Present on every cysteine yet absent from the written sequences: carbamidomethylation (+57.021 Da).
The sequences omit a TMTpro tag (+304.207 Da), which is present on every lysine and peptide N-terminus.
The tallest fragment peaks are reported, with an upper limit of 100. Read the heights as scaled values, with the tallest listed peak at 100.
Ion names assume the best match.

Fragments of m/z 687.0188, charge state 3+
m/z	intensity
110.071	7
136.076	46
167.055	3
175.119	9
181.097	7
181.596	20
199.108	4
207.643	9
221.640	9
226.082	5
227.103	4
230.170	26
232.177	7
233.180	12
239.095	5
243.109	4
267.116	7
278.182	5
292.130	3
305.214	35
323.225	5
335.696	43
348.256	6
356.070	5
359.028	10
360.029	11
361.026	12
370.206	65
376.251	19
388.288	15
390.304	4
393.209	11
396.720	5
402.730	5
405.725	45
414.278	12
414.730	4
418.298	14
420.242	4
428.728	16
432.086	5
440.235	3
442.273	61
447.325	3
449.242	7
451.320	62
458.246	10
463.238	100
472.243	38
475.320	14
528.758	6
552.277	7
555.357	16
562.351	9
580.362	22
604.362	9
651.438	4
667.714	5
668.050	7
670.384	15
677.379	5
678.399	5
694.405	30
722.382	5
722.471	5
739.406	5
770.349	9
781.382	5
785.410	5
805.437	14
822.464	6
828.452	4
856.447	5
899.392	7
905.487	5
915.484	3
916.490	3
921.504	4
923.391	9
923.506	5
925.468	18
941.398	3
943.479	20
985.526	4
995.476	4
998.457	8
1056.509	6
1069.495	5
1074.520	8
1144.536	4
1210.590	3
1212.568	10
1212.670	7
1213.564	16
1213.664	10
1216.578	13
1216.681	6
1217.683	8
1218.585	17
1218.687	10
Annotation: 451.320 -> y1 +K, 580.362 -> y2 +E, 694.405 -> y3 +N, 822.464 -> y4 +Q, 985.526 -> y5 +Y, 442.273 -> b1 +H, 221.640 -> b1^2, 555.357 -> b2 +I, 278.182 -> b2^2, 670.384 -> b3 +D, 335.696 -> b3^2, 785.410 -> b4 +S(fo), 393.209 -> b4^2, 856.447 -> b5 +A, 428.728 -> b5^2, 943.479 -> b6 +S, 472.243 -> b6^2, 1074.520 -> b7 +M, 562.351 -> y2-H2O, 677.379 -> y3-NH3, 805.437 -> y4-NH3, 402.730 -> y4-H2O^2, 925.468 -> b6-H2O, 463.238 -> b6-H2O^2, 1056.509 -> b7-H2O, 528.758 -> b7-H2O^2, 414.278 -> a1, 828.452 -> a5, 915.484 -> a6, 243.109 -> QN internal, 292.130 -> YQ internal, 110.071 -> H immonium, 136.076 -> Y immonium, 305.214 -> intact tag, 916.490 -> a6 13C
Putative peptide: HIDS(fo)ASMYQNEK (prob. 85%)
PTMs: formylation on S4 | Molecular formula: C76[13C]14H141N19[15N]4O29S | Monoisotopic mass: 2058.0337 Da | Bond coverage: 11 of 11 | Source protein: Estradiol 17 beta-dehydrogenase 5 (Akr1c6, P70694) | Location: 48-59 | Precursor neutral mass: 2058.035 Da | Residues whose order the peaks leave open: none

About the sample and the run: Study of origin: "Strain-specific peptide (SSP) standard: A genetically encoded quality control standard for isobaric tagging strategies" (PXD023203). Origin (species): Mus musculus. Sample conditions: material: liver; mixed channels: liver from 8 mouse strains (129S1/SvImJ, A/J, C57BL/6J, CAST/EiJ, NOD/ShiLtJ, NZO/HlLtJ, PWK/PhJ, WSB/EiJ). Protease used: trypsin. The instrument in this experiment was Orbitrap Eclipse; ions were fragmented by HCD.